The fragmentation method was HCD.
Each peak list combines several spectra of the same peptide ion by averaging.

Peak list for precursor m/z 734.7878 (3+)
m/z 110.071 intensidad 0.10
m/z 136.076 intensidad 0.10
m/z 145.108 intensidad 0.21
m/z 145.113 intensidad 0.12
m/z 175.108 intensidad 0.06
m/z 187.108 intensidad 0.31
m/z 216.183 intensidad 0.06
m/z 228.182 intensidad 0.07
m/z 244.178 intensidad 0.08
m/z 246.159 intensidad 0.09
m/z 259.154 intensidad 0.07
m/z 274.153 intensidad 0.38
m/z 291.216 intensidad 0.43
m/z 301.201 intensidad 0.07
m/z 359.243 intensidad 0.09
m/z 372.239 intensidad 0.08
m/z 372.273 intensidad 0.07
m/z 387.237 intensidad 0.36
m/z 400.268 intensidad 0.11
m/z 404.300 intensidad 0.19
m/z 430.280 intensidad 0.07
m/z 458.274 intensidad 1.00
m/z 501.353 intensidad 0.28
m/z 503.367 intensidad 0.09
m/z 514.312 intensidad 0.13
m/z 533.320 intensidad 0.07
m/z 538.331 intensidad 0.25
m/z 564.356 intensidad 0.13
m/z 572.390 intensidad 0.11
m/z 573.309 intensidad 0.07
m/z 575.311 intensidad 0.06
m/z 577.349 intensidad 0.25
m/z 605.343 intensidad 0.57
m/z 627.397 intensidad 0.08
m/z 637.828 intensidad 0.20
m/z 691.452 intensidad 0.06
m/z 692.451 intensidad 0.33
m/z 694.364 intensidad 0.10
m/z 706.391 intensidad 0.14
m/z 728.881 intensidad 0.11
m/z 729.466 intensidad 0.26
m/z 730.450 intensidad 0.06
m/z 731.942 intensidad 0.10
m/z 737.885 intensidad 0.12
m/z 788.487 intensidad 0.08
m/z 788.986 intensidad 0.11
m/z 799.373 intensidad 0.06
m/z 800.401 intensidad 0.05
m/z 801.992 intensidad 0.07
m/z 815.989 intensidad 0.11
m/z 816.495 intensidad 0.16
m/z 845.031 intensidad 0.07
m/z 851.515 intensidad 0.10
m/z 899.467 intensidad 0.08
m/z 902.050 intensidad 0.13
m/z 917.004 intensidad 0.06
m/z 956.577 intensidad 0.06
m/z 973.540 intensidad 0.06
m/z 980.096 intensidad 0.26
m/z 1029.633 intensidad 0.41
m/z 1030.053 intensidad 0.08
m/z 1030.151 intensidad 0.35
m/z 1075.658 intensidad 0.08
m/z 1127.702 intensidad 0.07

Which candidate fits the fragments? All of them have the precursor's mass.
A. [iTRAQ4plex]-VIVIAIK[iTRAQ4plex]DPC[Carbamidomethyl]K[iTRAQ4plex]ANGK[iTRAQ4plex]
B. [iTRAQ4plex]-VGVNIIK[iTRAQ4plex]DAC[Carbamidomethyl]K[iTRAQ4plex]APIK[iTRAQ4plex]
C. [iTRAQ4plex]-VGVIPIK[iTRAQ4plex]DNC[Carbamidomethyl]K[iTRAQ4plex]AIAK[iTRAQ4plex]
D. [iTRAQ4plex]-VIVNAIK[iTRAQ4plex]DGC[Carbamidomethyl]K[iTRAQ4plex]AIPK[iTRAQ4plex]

B, i.e. [iTRAQ4plex]-VGVNIIK[iTRAQ4plex]DAC[Carbamidomethyl]K[iTRAQ4plex]APIK[iTRAQ4plex].

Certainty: firm, 99%
Matched peaks:
291.22 y1
404.30 y2
501.35 y3
572.39 y4
1075.66 y7
538.33 y7++
731.94 y9++
788.49 y10++
845.03 y11++
902.05 y12++
980.10 y14++
244.18 b1
301.20 b2
400.27 b3
514.31 b4
627.40 b5
1127.70 b8
564.36 b8++
815.99 b11++
851.52 b12++
956.58 b14++
216.18 a1
372.27 a3
575.31 internal AC[Carbamidomethyl]K[iTRAQ4plex]A
145.11 tag ion
788.99 y10++ 13C
816.50 b11++ 13C